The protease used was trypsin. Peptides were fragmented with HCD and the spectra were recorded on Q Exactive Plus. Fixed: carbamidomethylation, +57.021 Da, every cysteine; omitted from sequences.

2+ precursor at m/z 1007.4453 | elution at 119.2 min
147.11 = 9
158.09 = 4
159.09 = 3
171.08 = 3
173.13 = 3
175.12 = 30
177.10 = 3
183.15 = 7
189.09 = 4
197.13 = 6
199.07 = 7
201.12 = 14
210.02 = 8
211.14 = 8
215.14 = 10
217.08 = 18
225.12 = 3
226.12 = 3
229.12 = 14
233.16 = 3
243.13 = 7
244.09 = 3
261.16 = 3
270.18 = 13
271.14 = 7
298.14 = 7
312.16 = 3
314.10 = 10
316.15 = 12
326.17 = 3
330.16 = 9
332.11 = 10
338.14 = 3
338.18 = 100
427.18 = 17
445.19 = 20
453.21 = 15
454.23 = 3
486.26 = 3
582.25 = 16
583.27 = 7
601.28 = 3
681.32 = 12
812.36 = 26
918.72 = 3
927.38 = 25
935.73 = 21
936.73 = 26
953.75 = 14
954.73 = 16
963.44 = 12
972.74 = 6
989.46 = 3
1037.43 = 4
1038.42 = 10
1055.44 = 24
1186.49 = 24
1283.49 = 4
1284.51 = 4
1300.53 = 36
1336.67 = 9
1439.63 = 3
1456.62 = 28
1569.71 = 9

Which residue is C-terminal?
The residue is arginine (R).

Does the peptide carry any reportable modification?
Yes, this peptide carries formylation on K6.

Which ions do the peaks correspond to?
175.12 -> y1 +R | 338.18 -> y2 +Y | 453.21 -> y3 +D | 582.25 -> y4 +E | 681.32 -> y5 +V | 812.36 -> y6 +M | 927.38 -> y7 +D | 1055.44 -> y8 +Q | 1186.49 -> y9 +M | 1300.53 -> y10 +N | 1456.62 -> y11 +K(fo) | 1569.71 -> y12 +L | 229.12 -> b2 +LD | 316.15 -> b3 +S | 445.19 -> b4 +E | 158.09 -> y1-NH3 | 1037.43 -> y8-H2O | 1038.42 -> y8-NH3 | 1283.49 -> y10-NH3 | 298.14 -> b3-H2O | 427.18 -> b4-H2O | 201.12 -> a2 | 189.09 -> int. SE-CO | 199.07 -> int. SE-H2O | 215.14 -> int. EL-CO | 217.08 -> int. SE | 225.12 -> int. EL-H2O | 243.13 -> int. EL | 244.09 -> int. QD | 270.18 -> int. LK(fo) | 271.14 -> int. K(fo)N | 312.16 -> int. SEL-H2O | 314.10 -> int. DSE-H2O | 330.16 -> int. SEL | 332.11 -> int. DSE | 486.26 -> int. SELK(fo)

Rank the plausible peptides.
1. LDSELK(fo)NMQDMVEDYR [0.90]

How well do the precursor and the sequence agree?
Calculated m/z 1007.4482 implies an error of -2.9 ppm.